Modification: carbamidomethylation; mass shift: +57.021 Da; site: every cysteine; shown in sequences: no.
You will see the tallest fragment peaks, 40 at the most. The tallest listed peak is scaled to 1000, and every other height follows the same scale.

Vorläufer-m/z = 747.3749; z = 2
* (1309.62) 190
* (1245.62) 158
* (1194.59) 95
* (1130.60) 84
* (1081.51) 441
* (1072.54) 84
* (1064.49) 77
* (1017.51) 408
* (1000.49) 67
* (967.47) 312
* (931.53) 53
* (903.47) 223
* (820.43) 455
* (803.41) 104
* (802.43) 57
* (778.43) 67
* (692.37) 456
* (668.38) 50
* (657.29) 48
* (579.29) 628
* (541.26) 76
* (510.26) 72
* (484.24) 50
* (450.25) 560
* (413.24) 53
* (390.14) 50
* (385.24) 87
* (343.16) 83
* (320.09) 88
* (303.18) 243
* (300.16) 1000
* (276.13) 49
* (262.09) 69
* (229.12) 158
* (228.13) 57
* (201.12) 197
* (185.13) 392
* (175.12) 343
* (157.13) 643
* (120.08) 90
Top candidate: ALDLNM[+15.9949]QLEFQR (99%)
PTMs: oxidation on M6
Molecular formula: C64H104N18O21S
Monoisotopic mass: 1492.7344 Da
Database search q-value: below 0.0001
Neutral mass: 1492.735 Da
Marked peaks: 120.08 imm. F; 157.13 a2; 175.12 y1; 185.13 b2; 201.12 internal LD-CO; 228.13 internal LN; 229.12 internal LD; 262.09 internal NM[+15.9949]; 276.13 internal FQ; 300.16 b3; 303.18 y2; 343.16 internal DLN; 385.24 a4; 390.14 internal NM[+15.9949]Q; 413.24 b4; 450.25 y3; 484.24 y7²⁺; 510.26 b5-NH3; 541.26 y8²⁺; 579.29 y4; 657.29 b6-NH3; 692.37 y5; 803.41 y6-NH3; 820.43 y6; 903.47 y7-CH4SO; 967.47 y7; 1017.51 y8-CH4SO; 1064.49 y8-NH3; 1081.51 y8; 1130.60 y9-CH4SO; 1194.59 y9; 1245.62 y10-CH4SO; 1309.62 y10

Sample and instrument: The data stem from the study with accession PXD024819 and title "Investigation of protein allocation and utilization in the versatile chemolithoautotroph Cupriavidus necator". The origin of the sample is Cupriavidus necator H16. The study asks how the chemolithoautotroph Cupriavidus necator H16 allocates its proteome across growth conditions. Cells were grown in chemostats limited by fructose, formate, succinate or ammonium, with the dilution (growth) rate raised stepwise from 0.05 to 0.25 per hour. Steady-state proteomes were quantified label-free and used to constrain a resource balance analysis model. Conditions of this sample: strain: H16 (DSM 428); genome: GCA_000009285.2; material: whole cells; setting: chemostat steady state; medium: minimal medium, ammonium limitation (fructose carbon source); dilution rate: 0.25 per hour. Peptides were generated by digestion with trypsin. Tandem mass spectra were obtained on Q Exactive HF by means of HCD fragmentation.